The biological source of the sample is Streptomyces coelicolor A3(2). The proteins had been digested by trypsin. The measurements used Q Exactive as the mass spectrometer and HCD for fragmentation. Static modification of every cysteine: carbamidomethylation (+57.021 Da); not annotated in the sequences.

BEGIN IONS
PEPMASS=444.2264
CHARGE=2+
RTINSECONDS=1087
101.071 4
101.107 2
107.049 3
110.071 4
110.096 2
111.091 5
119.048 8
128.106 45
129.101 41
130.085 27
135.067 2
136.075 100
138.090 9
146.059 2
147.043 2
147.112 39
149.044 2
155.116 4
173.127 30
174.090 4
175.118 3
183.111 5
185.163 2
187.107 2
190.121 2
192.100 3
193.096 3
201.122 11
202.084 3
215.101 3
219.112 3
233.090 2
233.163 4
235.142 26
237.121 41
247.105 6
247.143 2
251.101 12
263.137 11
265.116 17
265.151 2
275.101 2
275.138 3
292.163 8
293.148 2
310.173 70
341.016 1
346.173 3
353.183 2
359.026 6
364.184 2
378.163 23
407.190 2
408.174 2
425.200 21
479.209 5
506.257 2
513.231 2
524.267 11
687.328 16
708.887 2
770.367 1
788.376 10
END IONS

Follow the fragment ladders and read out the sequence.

With m/z 444.2264 and charge 2+, the precursor has a neutral mass of 886.438 Da.

y series, read from the C-terminus, starting from water plus a proton (19.018):
y1 147.112: +128.094 = K
y2 310.173: +163.061 = Y
y3 425.200: +115.027 = D
y4 524.267: +99.067 = V
y5 687.328: +163.061 = Y
y6 788.376: +101.048 = T
From the end of the y ladder to the whole peptide (MH+): 99.07 = V

Here is the b series, read from the N-terminus and starting from a proton (1.007):
b2 201.122: +200.115 = a gap that fits L/I + S, or T + V (order open)
b3 364.184: +163.062 = Y

Matched peptide: VTYVDYK. Calculated mass: 886.444 Da.

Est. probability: 0.99
Peak assignments: 101.107 = imm K | 129.101 = y1-18 | 130.085 = y1-17 | 136.075 = imm Y | 147.112 = y1 | 173.127 = a2 | 183.111 = b2-18 | 187.107 = internal VD-28 | 201.122 = b2 | 215.101 = internal VD | 235.142 = internal YV-28 | 237.121 = internal TY-28 | 247.105 = internal TY-18 | 263.137 = internal YV | 265.116 = internal TY | 292.163 = y2-18 | 293.148 = y2-17 | 310.173 = y2 | 346.173 = b3-18 | 364.184 = b3 | 378.163 = internal YVD | 407.190 = y3-18 | 408.174 = y3-17 | 425.200 = y3 | 479.209 = internal TYVD | 506.257 = y4-18 | 524.267 = y4 | 687.328 = y5 | 770.367 = y6-18 | 788.376 = y6